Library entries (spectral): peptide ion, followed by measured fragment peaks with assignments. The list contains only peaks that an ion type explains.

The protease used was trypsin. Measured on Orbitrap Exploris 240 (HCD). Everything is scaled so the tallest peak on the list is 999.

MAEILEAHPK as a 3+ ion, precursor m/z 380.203
807.471=118 (y7+); 694.390=621 (y6+); 581.305=595 (y5+); 563.292=148 (y5-H2O+); 452.264=231 (y4+); 451.230=141 (internal LEAH)
338.146=203 (internal EAH); 332.127=236 (b3+); 314.171=173 (internal AEI); 244.166=526 (y2+); 227.139=158 (y2-NH3+); 203.085=215 (b2+)
175.090=418 (a2+); 147.113=461 (y1+); 130.086=271 (y1-NH3+); 129.102=591 (y1-H2O+); 110.071=488 (imm(H)); 104.053=999 (imm(M))
102.055=289 (imm(E))
Confidence: 0.99

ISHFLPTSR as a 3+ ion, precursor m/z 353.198
720.406=214 (y6+); 598.334=137 (b5+); 573.335=108 (y5+); 485.252=317 (b4+); 472.753=114 (y8++); 463.746=152 (y8-H2O++)
460.252=827 (y4+); 457.257=206 (a4+); 442.242=198 (b8++); 372.167=184 (internal SHF); 363.199=431 (y3+); 338.183=364 (b3+)
262.151=224 (y2+); 230.629=385 (y4++); 201.123=119 (b2+); 175.119=657 (y1+); 173.129=225 (a2+); 158.093=166 (y1-NH3+)
120.081=999 (imm(F)); 110.071=410 (imm(H))
Confidence: 0.99

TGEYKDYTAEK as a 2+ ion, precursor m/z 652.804
1158.501=154 (b10+); 1146.529=113 (y9+); 1029.449=201 (b9+); 1017.489=610 (y8+); 1011.443=82 (b9-H2O+); 958.417=107 (b8+)
940.402=67 (b8-H2O+); 857.367=117 (b7+); 854.425=514 (y7+); 726.331=594 (y6+); 708.321=121 (y6-H2O+); 694.306=191 (b6+)
643.798=288 (precursor-H2O++); 611.303=261 (y5+); 602.281=412 (y10++); 579.281=139 (b5+); 573.771=88 (y9++); 564.766=205 (y9-H2O++)
509.249=274 (y8++); 451.183=129 (b4+); 448.242=162 (y4+); 433.173=69 (b4-H2O+); 423.189=93 (a4+); 347.194=165 (y3+)
293.113=96 (internal EY); 292.166=147 (internal YK); 288.119=734 (b3+); 276.156=300 (y2+); 270.108=72 (b3-H2O+); 265.118=86 (internal YT)
258.145=336 (y2-H2O+); 187.071=111 (internal GE); 159.077=633 (b2+); 147.113=884 (y1+); 136.076=220 (imm(Y)); 131.081=138 (a2+)
130.086=443 (y1-NH3+); 129.102=999 (y1-H2O+); 102.055=552 (imm(E))
Confidence: 0.99

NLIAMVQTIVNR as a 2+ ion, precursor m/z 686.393
1144.652=354 (y10+); 1031.568=999 (y9+); 1014.550=44 (y9-NH3+); 1013.557=24 (y9-H2O+); 960.531=406 (y8+); 943.509=19 (y8-NH3+)
829.490=363 (y7+); 730.422=332 (y6+); 713.393=40 (y6-NH3+); 712.413=29 (y6-H2O+); 602.363=129 (y5+); 543.297=26 (b5+)
501.316=59 (y4+); 430.213=36 (internal AMVQ); 412.256=123 (b4+); 395.229=26 (b4-NH3+); 341.219=353 (b3+); 324.192=43 (b3-NH3+)
323.208=41 (b3-H2O+); 316.170=29 (internal IAM); 313.224=27 (a3+); 289.162=48 (y2+); 228.135=643 (b2+); 227.176=19 (internal LI)
200.140=736 (a2+); 199.181=27 (internal LI-CO); 185.129=67 (internal IA); 175.119=123 (y1+); 158.093=29 (y1-NH3+); 157.134=33 (internal IA-CO)
104.053=35 (imm(M)); 101.071=28 (imm(Q))
Confidence: 0.98

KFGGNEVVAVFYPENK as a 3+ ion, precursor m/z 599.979
1001.542=143 (b10+); 967.490=393 (y8+); 902.475=376 (b9+); 896.454=326 (y7+); 831.437=308 (b8+); 797.384=425 (y6+)
732.368=463 (b7+); 650.315=343 (y5+); 633.300=464 (b6+); 487.252=865 (y4+); 261.156=220 (y2+); 158.093=131 (b3-H2O++)
147.113=400 (y1+); 136.076=650 (imm(Y)); 130.086=128 (y1-NH3+); 129.102=615 (y1-H2O+); 120.081=999 (imm(F)); 102.055=317 (imm(E))
Confidence: 0.99

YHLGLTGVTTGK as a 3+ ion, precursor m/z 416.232
742.390=259 (b7+); 724.377=200 (b7-H2O+); 714.398=61 (a7+); 663.367=74 (y7+); 584.319=297 (b5+); 562.320=656 (y6+)
556.325=182 (a5+); 505.298=173 (y5+); 471.236=353 (b4+); 414.214=201 (b3+); 406.230=999 (y4+); 388.220=63 (y4-H2O+)
362.693=97 (b7-H2O++); 305.182=380 (y3+); 301.130=454 (b2+); 272.658=61 (y6-H2O++); 251.151=65 (internal HL); 204.134=462 (y2+)
203.619=74 (y4++); 186.124=141 (y2-H2O+); 159.077=76 (internal TG); 157.097=85 (internal GV); 147.113=312 (y1+); 136.076=155 (imm(Y))
130.086=159 (y1-NH3+); 129.102=570 (y1-H2O+); 110.071=192 (imm(H))
Confidence: 0.99